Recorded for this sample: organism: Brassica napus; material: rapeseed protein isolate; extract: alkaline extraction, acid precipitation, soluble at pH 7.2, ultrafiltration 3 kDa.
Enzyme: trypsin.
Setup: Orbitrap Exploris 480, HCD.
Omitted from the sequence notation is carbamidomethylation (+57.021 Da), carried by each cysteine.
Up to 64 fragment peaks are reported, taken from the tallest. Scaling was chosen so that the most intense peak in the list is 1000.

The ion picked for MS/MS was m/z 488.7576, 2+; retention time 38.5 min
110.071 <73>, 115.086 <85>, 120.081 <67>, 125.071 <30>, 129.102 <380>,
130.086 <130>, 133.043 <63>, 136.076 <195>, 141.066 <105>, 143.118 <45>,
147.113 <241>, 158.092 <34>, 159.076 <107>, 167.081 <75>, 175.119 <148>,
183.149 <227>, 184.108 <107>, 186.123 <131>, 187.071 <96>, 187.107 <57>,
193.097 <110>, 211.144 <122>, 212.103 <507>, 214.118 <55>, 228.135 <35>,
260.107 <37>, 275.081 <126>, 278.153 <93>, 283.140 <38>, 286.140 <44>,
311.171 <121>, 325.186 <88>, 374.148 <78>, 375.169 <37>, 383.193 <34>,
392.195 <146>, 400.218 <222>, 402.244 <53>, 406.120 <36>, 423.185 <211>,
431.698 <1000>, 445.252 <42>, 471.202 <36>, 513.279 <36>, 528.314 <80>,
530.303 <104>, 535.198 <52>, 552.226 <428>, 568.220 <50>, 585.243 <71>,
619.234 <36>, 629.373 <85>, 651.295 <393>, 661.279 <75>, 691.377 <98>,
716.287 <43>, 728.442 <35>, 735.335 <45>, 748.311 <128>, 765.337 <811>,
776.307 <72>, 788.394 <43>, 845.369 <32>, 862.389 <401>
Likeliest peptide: ADVYKPNLG (prob. 0.85)
PTMs: none; Elemental formula: C44H69N11O14; Error: -1.9 ppm; Backbone bonds with an ion: 5 of 8; Precursor neutral mass: 975.501 Da; Peptide ends: one end was not made by the enzyme
Fragment annotation:
  400.22 y4
  136.08 immonium Y
  159.08 a2
  691.38 y6
  187.07 b2
  528.31 y5
  286.14 b3
  788.39 b7
  383.19 y4-NH3